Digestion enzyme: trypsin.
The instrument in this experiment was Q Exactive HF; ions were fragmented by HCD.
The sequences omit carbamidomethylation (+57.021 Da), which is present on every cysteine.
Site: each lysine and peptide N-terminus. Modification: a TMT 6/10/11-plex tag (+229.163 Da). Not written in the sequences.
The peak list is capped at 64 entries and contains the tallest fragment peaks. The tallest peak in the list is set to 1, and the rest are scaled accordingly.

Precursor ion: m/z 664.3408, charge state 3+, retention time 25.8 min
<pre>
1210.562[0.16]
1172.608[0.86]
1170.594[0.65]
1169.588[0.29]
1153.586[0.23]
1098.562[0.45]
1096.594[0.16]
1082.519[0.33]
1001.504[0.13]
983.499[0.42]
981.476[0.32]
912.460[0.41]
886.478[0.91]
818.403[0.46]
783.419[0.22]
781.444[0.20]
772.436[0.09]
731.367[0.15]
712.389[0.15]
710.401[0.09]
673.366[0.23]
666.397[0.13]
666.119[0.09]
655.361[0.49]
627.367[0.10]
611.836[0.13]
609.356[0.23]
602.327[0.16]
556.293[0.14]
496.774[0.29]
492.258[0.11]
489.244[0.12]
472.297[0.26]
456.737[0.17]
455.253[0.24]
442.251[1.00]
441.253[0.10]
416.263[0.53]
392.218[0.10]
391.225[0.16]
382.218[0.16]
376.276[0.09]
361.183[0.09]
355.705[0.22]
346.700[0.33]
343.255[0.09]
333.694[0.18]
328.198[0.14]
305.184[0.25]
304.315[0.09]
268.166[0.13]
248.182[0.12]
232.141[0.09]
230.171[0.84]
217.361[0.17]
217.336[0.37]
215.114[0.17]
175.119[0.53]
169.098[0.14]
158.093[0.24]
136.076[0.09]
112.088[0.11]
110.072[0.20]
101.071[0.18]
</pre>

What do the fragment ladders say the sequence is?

Precursor m/z 664.3408, charge 3+, neutral mass 1990.001 Da.

Reading the y ions from the C-terminus, with water plus a proton (19.018) as the start:
y1 175.119: +156.101 = R
y(n) 361.183: +186.064 = a gap that may be W, or A + D, or E + G (this step gives no order)
y(n) 489.244: +128.061 = Q
y(n) 602.327: +113.083 = L/I
y(n) 731.367: +129.040 = E
y(n) 818.403: +87.036 = S
y(n) 981.476: +163.073 = Y
y(n) 1082.519: +101.043 = T
y(n) 1210.562: +128.043 = Q
Last y ion to MH+: 780.45 = a stretch that the mass alone does not identify

For the b series, read from the N-terminus and start from a proton (1.007):
b1 343.255: +342.248 = L/I with the terminal +229.16
b2 472.297: +129.042 = E
b3 609.356: +137.059 = H
b4 710.401: +101.045 = T
b5 781.444: +71.043 = A

From these steps alone: LEHTAQTYSELQ<186.064>R. L is written for L/I.

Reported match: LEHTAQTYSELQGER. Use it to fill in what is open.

186.064 Da is GE, whose residues add up to 186.064.
Calculated mass 1989.996 Da; observed 1990.001 Da.

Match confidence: almost certain, 99%
Ion assignments:
cleaved tag: 230.171
y1: 175.119
y7: 818.403
b4-H2O²⁺: 346.700
y9: 1082.519
y8: 981.476
b7-H2O²⁺: 496.774
b2: 472.297
b3²⁺: 305.184
b6²⁺: 455.253
y1-NH3: 158.093
b3: 609.356
b4²⁺: 355.705
imm H: 110.072
b5: 781.444
imm Q: 101.071
y5: 602.327
b5²⁺: 391.225
y10: 1210.562
b5-H2O²⁺: 382.218
y6: 731.367
y4: 489.244
imm R-NH3: 112.088
b4: 710.401
y3: 361.183
imm Y: 136.076
b1: 343.255